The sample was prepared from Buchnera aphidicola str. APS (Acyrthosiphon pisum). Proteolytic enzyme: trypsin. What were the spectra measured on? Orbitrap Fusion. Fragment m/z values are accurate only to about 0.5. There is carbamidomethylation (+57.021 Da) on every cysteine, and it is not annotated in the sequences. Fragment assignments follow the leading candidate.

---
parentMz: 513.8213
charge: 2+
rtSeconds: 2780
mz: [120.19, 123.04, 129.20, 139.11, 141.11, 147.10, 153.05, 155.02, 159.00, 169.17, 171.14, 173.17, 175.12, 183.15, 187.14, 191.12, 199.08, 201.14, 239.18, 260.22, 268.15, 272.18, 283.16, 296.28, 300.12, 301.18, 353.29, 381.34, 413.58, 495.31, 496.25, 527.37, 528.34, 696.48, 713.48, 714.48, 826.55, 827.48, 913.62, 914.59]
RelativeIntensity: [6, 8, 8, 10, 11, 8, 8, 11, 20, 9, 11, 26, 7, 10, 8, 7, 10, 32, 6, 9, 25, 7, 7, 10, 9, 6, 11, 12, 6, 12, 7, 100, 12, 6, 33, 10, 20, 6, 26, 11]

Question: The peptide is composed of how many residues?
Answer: Length: 9 residues.

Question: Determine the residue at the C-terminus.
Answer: K (lysine).

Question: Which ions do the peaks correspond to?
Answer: {"y1-H2O": 129.20, "y1": 147.10, "imm W": 159.00, "a2": 173.17, "b2-H2O": 183.15, "b2": 201.14, "y2": 260.22, "b3-H2O": 296.28, "y5": 527.37, "y5 M+1": 528.34, "y6-NH3": 696.48, "y6": 713.48, "y6 M+1": 714.48, "y7": 826.55, "y7 M+1": 827.48, "y8": 913.62, "y8 M+1": 914.59}

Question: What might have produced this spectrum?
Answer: LSLWPGLLK
Conf.: high

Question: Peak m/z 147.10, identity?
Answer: For m/z 147.10, the assignment is y1: the last residue (K), charge 1+.

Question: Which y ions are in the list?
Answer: y1, y2, y5, y6, y7 and y8.

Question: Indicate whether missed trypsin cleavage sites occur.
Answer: No, none.